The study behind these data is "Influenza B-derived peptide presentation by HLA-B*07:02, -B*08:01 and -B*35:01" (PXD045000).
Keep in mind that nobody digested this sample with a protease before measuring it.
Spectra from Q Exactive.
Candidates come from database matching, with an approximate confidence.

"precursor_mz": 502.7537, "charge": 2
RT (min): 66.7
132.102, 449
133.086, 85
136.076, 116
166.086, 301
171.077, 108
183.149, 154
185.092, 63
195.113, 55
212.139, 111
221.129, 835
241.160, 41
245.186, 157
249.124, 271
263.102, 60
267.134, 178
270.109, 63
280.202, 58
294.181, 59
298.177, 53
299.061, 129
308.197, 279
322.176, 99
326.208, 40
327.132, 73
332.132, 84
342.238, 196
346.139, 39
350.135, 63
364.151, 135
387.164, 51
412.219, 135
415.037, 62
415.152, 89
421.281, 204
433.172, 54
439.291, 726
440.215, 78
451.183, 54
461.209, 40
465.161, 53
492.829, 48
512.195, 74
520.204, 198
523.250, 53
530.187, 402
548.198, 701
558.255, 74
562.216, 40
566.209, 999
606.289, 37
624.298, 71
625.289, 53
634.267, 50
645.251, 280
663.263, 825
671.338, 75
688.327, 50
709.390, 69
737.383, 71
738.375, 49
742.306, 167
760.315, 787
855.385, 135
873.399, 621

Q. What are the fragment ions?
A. 132.102 y1, 245.186 y2, 342.238 y3, 439.291 y4, 249.124 b2, 364.151 b3, 451.183 b4, 566.209 b5, 663.263 b6, 760.315 b7, 873.399 b8, 421.281 y4-H2O, 346.139 b3-H2O, 433.172 b4-H2O, 548.198 b5-H2O, 645.251 b6-H2O, 742.306 b7-H2O, 855.385 b8-H2O, 221.129 a2, 195.113 int. PP, 263.102 int. FD, 308.197 int. PPL, 350.135 int. FDS, 465.161 int. FDSD

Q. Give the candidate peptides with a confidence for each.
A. TFDSDPPLL, 0.99

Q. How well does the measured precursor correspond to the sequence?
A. The deviation from the calculated m/z of 502.7504 is +6.6 ppm.